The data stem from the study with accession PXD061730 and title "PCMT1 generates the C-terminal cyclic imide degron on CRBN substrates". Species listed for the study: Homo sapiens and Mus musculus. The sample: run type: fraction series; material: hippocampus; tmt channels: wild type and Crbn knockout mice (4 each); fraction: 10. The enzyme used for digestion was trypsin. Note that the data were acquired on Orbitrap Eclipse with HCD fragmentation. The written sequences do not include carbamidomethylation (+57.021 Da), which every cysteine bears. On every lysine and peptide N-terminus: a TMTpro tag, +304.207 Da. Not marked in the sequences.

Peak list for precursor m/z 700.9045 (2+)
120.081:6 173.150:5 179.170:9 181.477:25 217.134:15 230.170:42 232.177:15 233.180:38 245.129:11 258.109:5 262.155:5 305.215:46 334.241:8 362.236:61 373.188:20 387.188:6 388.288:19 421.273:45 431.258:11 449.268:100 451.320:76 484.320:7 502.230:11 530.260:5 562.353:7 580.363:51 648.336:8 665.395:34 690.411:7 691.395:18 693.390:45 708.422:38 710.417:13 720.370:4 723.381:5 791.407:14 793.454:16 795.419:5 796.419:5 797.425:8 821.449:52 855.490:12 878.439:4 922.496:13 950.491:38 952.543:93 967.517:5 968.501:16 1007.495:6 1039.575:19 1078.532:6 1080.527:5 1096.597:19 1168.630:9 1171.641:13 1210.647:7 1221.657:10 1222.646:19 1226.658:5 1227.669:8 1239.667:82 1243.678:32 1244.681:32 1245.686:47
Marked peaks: 451.320 is y1; 580.363 is y2; 708.422 is y3; 855.490 is y4; 952.543 is y5; 1039.575 is y6; 362.236 is b1; 449.268 is b2; 693.390 is b4; 821.449 is b5; 950.491 is b6; 562.353 is y2-H2O; 690.411 is y3-H2O; 691.395 is y3-NH3; 431.258 is b2-H2O; 334.241 is a1; 421.273 is a2; 665.395 is a4; 793.454 is a5; 922.496 is a6; 217.134 is int PF-CO; 245.129 is int PF; 258.109 is int QE; 373.188 is int PFQ; 502.230 is int PFQE; 120.081 is F immonium; 305.215 is tag ion
Ranking:
1) GSPFQEK | 99%
Mods: only the fixed ones
Formula: C51[13C]14H103N11[15N]4O18
Calculated monoisotopic mass: 1399.7957 Da
Precursor mass error: -0.9 ppm
Intensity explained: 60%
Cleavages seen: 6 of 6
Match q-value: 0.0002
Precursor neutral mass: 1399.794 Da